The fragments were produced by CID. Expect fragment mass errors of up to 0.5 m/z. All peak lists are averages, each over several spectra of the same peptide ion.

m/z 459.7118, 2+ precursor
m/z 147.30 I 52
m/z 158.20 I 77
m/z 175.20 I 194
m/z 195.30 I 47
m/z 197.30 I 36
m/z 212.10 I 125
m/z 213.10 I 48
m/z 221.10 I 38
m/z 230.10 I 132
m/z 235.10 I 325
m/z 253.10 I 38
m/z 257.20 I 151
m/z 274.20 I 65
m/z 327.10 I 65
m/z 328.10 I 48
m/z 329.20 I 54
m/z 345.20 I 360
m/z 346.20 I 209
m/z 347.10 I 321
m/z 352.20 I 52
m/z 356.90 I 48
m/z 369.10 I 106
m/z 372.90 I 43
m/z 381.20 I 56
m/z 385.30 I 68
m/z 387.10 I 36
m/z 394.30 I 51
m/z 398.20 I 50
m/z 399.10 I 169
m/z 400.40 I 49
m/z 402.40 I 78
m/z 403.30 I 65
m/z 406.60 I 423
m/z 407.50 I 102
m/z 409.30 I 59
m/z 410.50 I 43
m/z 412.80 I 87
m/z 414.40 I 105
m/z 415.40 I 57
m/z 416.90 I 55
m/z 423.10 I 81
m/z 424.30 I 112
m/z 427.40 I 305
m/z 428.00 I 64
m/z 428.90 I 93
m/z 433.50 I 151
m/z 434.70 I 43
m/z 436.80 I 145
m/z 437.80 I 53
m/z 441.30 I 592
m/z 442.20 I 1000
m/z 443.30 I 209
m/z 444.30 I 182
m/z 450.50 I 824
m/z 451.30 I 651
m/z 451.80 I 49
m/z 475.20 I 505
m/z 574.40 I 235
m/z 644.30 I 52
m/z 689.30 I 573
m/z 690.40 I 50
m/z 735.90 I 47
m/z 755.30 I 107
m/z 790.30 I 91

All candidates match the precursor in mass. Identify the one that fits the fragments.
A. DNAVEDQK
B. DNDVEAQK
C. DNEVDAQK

Option B.

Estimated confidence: firm
What each peak is: y1 (147.30), b2-18 (212.10), b2 (230.10), y2-18 (257.20), b3-18 (327.10), y3-17 (329.20), b3 (345.20), precursor-18(2+) (450.50), y4 (475.20), y5 (574.40), b6 (644.30), y6 (689.30), y6 iso1 (690.40), b7-17 (755.30)